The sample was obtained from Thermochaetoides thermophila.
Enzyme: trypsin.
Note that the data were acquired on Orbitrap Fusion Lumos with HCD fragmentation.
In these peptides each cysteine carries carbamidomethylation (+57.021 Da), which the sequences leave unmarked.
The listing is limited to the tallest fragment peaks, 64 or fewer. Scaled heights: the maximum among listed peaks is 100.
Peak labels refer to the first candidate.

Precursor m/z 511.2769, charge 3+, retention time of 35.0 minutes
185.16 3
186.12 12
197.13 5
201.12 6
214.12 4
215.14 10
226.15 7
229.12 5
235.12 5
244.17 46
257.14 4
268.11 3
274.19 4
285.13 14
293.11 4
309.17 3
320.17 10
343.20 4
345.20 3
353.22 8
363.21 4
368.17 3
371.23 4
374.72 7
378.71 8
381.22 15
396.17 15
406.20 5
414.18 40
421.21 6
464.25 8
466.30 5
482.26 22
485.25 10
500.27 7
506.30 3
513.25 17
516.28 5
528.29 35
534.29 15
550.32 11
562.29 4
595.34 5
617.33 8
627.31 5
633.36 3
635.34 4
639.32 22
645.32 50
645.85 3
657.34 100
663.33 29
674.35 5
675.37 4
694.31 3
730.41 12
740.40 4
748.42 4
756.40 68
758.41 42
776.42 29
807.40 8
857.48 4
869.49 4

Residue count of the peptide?
Peptide length = 12 residues.

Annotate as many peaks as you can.
internal-VE-CO 201.12
a_2 215.14
y_2-H2O 226.15
internal-VE 229.12
internal-HP 235.12
y_2 244.17
internal-FH-CO 257.14
internal-FH 285.13
internal-EY 293.11
y_5-H2O²⁺ 320.17
b_3-H2O 353.22
y_3-H2O 363.21
b_3 371.23
y_6²⁺ 378.71
y_3 381.22
internal-EFH-H2O 396.17
internal-EYL 406.20
internal-EFH 414.18
internal-KEY 421.21
b_4-H2O 482.26
b_4 500.27
internal-VEFH 513.25
y_4 528.29
internal-LKEY 534.29
a_5 635.34
y_5-H2O 639.32
b_5-H2O 645.32
y_5 657.34
b_5 663.33
a_6 748.42
y_6 756.40
b_6-H2O 758.41
b_6 776.42
b_7-H2O 857.48
y_7 869.49

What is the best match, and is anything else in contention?
ELKEYLVEFHPK (secure, 99%)

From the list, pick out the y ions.
y2, y3, y4, y5, y6 and y7.

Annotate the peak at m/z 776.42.
m/z 776.42 is identified as b_6, representing the first 6 residues (ELKEYL), charge 1+.

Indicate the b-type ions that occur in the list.
b3, b4, b5 and b6.

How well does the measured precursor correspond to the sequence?
m/z (calc) = 511.2767; error = +0.4 ppm.